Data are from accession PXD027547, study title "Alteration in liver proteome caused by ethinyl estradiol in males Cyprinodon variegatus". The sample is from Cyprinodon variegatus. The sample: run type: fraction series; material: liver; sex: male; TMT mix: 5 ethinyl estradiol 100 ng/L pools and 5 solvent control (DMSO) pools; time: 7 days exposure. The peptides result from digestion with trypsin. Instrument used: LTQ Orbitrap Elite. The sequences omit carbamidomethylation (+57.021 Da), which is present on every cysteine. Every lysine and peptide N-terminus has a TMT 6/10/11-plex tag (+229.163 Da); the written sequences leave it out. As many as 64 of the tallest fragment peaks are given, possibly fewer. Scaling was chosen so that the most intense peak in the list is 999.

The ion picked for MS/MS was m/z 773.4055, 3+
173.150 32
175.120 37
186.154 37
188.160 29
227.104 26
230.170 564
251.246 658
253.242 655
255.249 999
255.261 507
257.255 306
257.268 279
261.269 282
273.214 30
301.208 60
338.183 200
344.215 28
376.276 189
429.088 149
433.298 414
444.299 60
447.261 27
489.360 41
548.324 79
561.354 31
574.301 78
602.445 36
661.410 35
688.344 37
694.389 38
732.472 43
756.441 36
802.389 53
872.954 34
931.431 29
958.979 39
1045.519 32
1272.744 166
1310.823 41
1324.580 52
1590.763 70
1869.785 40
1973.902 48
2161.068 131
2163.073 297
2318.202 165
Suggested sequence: ATGDGGGGEDNVGDREIIK (confidence 90%)
Mods: only the fixed ones; Chemical formula: C90[13C]8H162N26[15N]2O36; Precursor mass error: +1.3 ppm; Intensity explained: 22%; Cleavages seen: 11 of 18; Protein: Nardilysin a (N-arginine dibasic convertase) (A0A3Q2D5W2); Position in protein: 32-50; Organism: Cyprinodon variegatus
Peak annotations: 230.170 (tag ion) | 273.214 (a1) | 301.208 (b1) | 376.276 (y1) | 444.299 (y5 2+) | 489.360 (y2) | 574.301 (b4) | 602.445 (y3) | 688.344 (b6) | 694.389 (y10 2+) | 802.389 (b8) | 872.954 (y15 2+) | 931.431 (b9) | 958.979 (y17 2+) | 1272.744 (y9) | 2318.202 (p)